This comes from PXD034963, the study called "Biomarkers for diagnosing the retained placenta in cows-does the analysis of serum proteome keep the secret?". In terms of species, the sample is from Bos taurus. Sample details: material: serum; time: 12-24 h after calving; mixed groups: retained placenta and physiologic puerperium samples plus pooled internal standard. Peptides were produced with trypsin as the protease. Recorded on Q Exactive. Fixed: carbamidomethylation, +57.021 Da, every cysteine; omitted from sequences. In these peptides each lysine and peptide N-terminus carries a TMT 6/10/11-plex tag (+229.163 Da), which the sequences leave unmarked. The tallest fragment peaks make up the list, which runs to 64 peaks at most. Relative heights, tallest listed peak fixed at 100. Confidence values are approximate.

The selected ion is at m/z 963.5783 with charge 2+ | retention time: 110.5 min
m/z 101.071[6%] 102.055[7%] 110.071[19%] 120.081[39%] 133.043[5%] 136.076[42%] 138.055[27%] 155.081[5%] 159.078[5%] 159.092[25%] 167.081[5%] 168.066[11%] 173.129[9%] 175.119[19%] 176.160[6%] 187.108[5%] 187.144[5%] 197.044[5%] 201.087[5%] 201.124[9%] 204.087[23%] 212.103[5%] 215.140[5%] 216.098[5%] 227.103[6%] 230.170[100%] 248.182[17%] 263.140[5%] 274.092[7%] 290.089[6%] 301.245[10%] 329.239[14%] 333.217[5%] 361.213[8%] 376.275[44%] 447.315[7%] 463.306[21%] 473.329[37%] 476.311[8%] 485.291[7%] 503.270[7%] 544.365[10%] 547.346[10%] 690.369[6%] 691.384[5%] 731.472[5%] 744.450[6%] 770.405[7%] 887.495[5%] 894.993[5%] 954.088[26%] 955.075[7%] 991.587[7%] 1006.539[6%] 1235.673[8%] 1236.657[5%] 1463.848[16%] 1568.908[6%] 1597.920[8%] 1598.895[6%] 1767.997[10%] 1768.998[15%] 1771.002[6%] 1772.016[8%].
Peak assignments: imm. F = 120.081 | cleaved tag = 230.170 | a1 = 301.245 | b1 = 329.239 | y1 = 376.275 | y2 = 463.306 | b2 = 476.311 | b3 = 547.346 | b5 = 731.472 | precursor-NH3^2 = 955.075 | b12 = 1463.848 | y13 = 1597.920
Best match: VFALAANLIAIDSK and a sodium ion in place of a proton (+21.982 Da), position not fixed by the fragments 40%; or something else 60%